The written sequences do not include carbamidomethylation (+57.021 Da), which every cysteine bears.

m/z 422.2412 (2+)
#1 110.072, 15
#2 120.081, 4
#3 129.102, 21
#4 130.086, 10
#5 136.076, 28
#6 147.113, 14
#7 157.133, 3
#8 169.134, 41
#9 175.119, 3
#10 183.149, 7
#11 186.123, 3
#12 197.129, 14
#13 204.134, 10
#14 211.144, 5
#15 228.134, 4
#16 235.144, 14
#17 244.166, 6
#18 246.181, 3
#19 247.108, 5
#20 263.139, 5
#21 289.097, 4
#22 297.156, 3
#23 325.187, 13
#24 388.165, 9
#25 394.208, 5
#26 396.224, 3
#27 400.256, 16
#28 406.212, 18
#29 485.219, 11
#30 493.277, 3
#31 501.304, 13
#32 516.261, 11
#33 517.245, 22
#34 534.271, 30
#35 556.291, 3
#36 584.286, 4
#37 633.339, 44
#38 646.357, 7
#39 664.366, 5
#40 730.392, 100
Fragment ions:
y(1)	147.113
y(2)	246.181
y(3)	406.212
y(4)	534.271
y(5)	633.339
y(6)	730.392
b(2)	211.144
y(1)-H2O	129.102
y(1)-NH3	130.086
y(4)-H2O	516.261
y(4)-NH3	517.245
a(2)	183.149
internal PV-CO	169.134
internal PV	197.129
internal VQ	228.134
internal QC	289.097
internal PVQ	325.187
internal VQC	388.165
internal PVQC	485.219
internal PVQCV	584.286
Assignment: IPVQCVK (confidence 99%)
Elemental formula: C37H66N10O10S; Mass error: -0.7 ppm; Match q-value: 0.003; Stretches of unproven order: none

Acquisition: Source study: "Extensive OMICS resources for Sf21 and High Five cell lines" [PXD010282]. Species listed for the study: Spodoptera frugiperda and Trichoplusia ni. Conditions of this sample: strain: Sf21; material: cells; extract: tryptic peptides, high pH reversed-phase prefractionated; method: MaxQuant Andromeda peak list, HCD FTMS. Protease used: trypsin. The peak lists were processed by MaxQuant, which moves fragments of known charge to their 1+ m/z.